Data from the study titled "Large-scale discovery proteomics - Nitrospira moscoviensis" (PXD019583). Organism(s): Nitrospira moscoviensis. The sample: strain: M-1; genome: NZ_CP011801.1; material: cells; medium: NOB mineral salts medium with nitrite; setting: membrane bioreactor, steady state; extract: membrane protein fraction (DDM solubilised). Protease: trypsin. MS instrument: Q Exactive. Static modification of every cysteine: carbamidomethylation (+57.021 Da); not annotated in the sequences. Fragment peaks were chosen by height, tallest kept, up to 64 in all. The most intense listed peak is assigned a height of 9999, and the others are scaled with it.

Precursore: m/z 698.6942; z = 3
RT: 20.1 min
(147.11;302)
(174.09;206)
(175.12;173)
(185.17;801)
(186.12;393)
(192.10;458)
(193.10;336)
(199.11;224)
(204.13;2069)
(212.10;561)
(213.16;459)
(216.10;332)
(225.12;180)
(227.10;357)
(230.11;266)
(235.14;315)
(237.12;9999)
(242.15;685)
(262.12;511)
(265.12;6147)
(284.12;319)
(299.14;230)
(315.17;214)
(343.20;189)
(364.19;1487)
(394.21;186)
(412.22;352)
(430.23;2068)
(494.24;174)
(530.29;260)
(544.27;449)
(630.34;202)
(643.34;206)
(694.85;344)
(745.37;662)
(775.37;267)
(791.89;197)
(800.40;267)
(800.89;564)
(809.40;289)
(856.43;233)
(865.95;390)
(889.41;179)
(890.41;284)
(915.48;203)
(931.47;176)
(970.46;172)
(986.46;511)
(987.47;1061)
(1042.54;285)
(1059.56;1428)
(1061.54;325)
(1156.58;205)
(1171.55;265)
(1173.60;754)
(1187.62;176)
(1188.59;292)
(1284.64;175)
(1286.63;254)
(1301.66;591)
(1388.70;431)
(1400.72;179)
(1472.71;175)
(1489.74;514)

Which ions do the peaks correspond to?
m/z 147.11: y1+ +K
m/z 204.13: y2+ +G
m/z 430.23: y4+ +PE
m/z 544.27: y5+ +N
m/z 643.34: y6+ +V
m/z 1059.56: y9+ +PYR
m/z 530.29: y9++
m/z 1173.60: y10+ +N
m/z 1301.66: y11+ +Q
m/z 1388.70: y12+ +S
m/z 694.85: y12++
m/z 1489.74: y13+ +T
m/z 745.37: y13++
m/z 809.40: y14++ +Q
m/z 865.95: y15++ +L
m/z 915.48: y16++ +V
m/z 265.12: b2+ +TY
m/z 364.19: b3+ +V
m/z 186.12: y2-H2O+
m/z 315.17: y3-H2O+
m/z 412.22: y4-H2O+
m/z 1042.54: y9-NH3+
m/z 1156.58: y10-NH3+
m/z 1284.64: y11-NH3+
m/z 1472.71: y13-NH3+
m/z 800.40: y14-H2O++
m/z 800.89: y14-NH3++
m/z 237.12: a2+
m/z 185.17: VL-CO internal
m/z 199.11: PE-CO internal
m/z 212.10: NP internal
m/z 213.16: VL internal
m/z 216.10: SQ internal
m/z 227.10: PE internal
m/z 230.11: QT internal
m/z 242.15: LQ internal
m/z 284.12: PEG internal
m/z 343.20: LQT internal
m/z 630.34: PYRVN internal

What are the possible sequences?
  TYVLQTSQNPYRVNPEGK (prob. 99%)

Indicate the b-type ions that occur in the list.
b2 and b3.